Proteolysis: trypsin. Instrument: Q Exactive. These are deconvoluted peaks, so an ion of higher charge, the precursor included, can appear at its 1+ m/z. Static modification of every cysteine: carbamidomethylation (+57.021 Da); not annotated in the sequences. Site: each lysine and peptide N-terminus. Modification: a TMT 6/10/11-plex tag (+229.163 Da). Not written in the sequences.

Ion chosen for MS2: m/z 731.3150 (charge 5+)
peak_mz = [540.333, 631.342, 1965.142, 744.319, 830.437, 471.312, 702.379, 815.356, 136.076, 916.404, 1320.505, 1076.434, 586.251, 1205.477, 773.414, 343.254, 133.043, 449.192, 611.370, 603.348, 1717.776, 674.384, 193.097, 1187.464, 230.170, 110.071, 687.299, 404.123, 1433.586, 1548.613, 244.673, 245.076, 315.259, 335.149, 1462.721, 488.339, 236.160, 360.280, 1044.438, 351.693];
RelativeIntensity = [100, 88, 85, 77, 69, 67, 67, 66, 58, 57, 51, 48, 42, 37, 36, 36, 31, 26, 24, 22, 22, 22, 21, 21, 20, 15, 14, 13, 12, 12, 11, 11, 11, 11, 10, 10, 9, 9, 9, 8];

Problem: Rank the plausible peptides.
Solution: {"IQCAAGYEQSEHNVCQDIDECTAGTHNCR": "secure"}

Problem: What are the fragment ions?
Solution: b3 (631.342), y6 (744.319), b6 (830.437), b2 (471.312), b4 (702.379), y7 (815.356), Imm-Y (136.076), y8 (916.404), y11 (1320.505), y9 (1076.434), y4 (586.251), y10 (1205.477), b5 (773.414), b1 (343.254), Imm-C(cam) (133.043), y3 (449.192), a3 (603.348), b13 (1717.776), a4 (674.384), y10-18 (1187.464), intact tag (230.170), Imm-H (110.071), y5 (687.299), internal CQD (404.123), y12 (1433.586), y13 (1548.613), internal DE (245.076), a1 (315.259), y2 (335.149)